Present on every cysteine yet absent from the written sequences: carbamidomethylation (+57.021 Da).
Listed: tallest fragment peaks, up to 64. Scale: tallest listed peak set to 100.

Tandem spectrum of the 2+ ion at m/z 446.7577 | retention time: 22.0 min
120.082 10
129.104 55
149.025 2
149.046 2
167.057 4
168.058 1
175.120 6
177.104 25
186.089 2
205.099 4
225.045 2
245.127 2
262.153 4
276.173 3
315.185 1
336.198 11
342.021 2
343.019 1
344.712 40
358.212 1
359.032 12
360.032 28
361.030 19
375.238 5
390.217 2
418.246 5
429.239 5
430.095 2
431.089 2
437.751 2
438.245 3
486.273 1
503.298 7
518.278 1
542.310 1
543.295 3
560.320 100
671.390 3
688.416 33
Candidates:
* GFKGQLSR (confidence 99%)
Molecular formula: C39H65N13O11
Calculated mass: 891.4926 Da
Explained intensity: 67%
Bonds covered: 7 of 7
Source protein: Protein YIPF3 (YIPF3, Q9GZM5)
Protein positions: 84-91
Taxon: Homo sapiens
Measured neutral mass: 891.501 Da
Order not fixed by the main ion series: none
Peak labels: y1 (175.12), y2 (262.15), y3 (375.24), y4 (503.30), y5 (560.32), y6 (688.42), y6^2+ (344.71), y7^2+ (418.25), b2 (205.10), b4 (390.22), b5 (518.28), y2-17 (245.13), y3-17 (358.21), y4-17 (486.27), y5-18 (542.31), y5-17 (543.30), y6-17 (671.39), y6-17^2+ (336.20), b3-18 (315.19), a2 (177.10), precursor-18^2+ (437.75), precursor-17^2+ (438.25), int(GQ) (186.09), int(FK) (276.17), imm(F) (120.08)

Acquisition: Source organism: Homo sapiens. Proteins were proteolysed with trypsin. How were the ions fragmented? By HCD.